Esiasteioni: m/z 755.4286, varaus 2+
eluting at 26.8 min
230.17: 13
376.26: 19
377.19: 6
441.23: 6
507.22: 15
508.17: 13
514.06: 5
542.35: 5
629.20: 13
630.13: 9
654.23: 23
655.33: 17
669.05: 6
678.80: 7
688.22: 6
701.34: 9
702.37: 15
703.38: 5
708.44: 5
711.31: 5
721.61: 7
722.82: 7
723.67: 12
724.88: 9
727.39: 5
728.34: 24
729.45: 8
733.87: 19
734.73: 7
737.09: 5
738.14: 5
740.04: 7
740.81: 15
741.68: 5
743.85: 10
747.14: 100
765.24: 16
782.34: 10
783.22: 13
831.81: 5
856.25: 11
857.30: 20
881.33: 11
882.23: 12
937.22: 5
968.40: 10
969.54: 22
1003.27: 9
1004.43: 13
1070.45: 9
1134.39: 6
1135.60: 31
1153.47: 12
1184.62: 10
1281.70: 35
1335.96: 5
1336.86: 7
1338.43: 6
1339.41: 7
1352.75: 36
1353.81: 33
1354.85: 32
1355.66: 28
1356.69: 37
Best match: [TMT6plex]-PNTSVQFMK[TMT6plex]
Reliability: almost certain, 99%
Modified residues: a TMT 6/10/11-plex tag on the N-terminus and a TMT 6/10/11-plex tag on K9; Chemical formula: C62[13C]8H114N14[15N]2O18S; Bonds covered: 7 of 8; Organism: Mus musculus; Precursor neutral mass: 1508.843 Da; Stretches of unproven order: P1-N2
Fragment matches:
m/z 376.26: y(1)
m/z 377.19: y(1) 13C
m/z 441.23: b(2)
m/z 507.22: y(2)
m/z 514.06: a(3)
m/z 542.35: b(3)
m/z 629.20: b(4)
m/z 654.23: y(3)
m/z 711.31: b(5)-NH3
m/z 728.34: b(5)
m/z 729.45: b(5) 13C
m/z 747.14: parent-NH3^2
m/z 765.24: y(4)-NH3
m/z 782.34: y(4)
m/z 856.25: b(6)
m/z 881.33: y(5)
m/z 968.40: y(6)
m/z 1003.27: b(7)
m/z 1134.39: b(8)

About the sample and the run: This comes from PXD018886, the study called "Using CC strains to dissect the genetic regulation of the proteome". Organism of origin: Mus musculus. Recorded for this sample: material: liver; strain: Collaborative Cross inbred strains (mixed); mixed: 10 Collaborative Cross mice of both sexes plus pooled reference channel. Proteins were digested with trypsin. Acquired on Orbitrap Fusion Lumos with CID. Fragments were measured at unit resolution, so match them within 0.5 m/z.